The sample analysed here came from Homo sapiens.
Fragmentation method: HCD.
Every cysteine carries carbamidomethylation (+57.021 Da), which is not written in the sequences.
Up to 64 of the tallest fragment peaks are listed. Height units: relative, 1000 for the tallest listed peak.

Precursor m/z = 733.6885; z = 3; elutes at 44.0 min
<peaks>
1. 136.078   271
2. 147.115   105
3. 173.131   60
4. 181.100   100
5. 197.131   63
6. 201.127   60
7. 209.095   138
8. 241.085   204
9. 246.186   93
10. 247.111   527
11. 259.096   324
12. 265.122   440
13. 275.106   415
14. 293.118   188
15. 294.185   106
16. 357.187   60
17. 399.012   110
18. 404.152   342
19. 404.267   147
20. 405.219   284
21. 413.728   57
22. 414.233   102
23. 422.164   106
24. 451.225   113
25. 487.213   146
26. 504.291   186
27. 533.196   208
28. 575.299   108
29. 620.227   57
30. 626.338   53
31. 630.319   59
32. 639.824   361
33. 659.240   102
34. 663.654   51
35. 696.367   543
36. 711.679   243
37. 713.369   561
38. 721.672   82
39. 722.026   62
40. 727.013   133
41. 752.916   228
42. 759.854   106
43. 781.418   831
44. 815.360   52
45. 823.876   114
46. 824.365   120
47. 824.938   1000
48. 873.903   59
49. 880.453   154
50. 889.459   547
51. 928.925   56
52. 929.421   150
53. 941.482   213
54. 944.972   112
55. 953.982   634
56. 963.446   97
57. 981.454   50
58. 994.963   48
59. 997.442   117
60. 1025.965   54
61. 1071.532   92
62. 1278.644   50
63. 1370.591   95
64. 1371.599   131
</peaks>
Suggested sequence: EYEESGLLETDEATLDTRK
Est. probability: 0.99
Mods: none | Calculated mass: 2198.0227 Da | Mass error: +9.5 ppm | Matched intensity: 59% | Protein match: Ubiquitin-like-conjugating enzyme ATG3 (ATG3, Q9NT62) | Location: 159-177 | Species: Homo sapiens | Observed mass: 2198.044 Da | Order not shown by the fragments: E1-Y2, T10-D16, T17-R18
Peaks accounted for: 824.938 (y15 2+), 781.418 (y14 2+), 953.982 (y17 2+), 889.459 (y16 2+), 696.367 (y12 2+), 265.122 (a2), 275.106 (b2-H2O), 639.824 (y11 2+), 404.152 (b3-H2O), 259.096 (EE internal), 136.078 (immonium Y), 752.916 (y13 2+), 533.196 (b4-H2O), 241.085 (EE-H2O internal), 293.118 (b2), 880.453 (y16-H2O 2+), 404.267 (y3), 944.972 (y17-H2O 2+), 575.299 (y10 2+), 422.164 (b3), 147.115 (y1), 620.227 (b5-H2O), 1278.644 (y11)